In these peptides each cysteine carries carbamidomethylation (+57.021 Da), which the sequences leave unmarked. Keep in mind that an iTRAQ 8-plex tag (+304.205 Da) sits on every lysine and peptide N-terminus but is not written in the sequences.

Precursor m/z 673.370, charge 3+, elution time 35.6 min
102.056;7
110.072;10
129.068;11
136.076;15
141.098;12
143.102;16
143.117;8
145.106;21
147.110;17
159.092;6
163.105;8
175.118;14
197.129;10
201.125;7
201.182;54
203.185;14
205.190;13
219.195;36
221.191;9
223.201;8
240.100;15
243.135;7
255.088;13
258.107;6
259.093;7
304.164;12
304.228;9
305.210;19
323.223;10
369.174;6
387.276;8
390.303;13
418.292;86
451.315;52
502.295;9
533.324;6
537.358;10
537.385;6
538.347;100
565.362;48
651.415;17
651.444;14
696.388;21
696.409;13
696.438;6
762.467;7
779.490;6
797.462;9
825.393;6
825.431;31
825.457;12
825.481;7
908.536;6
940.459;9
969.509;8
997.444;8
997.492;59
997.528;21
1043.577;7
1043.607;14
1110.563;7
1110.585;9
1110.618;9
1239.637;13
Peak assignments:
451.32	y1
538.35	y2
651.44	y3
779.49	y4
908.54	y5
418.29	b1
565.36	b2
696.41	b3
825.46	b4
940.46	b5
997.49	b6
1110.59	b7
1239.64	b8
762.47	y4-17
390.30	a1
258.11	internal EQ
102.06	E immonium
305.21	cleaved tag
Best hit: LFMEN(deam)GIEQLSK
ID confidence: high, 98%
Chemical formula: C76[13C]14H148N20[15N]2O27S | Theoretical neutral mass: 2017.1015 Da | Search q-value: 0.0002

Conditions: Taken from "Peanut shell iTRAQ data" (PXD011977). The sample comes from Arachis hypogaea. The protein sample was treated with trypsin for digestion. The mass spectrometer used for acquisition was TripleTOF 5600.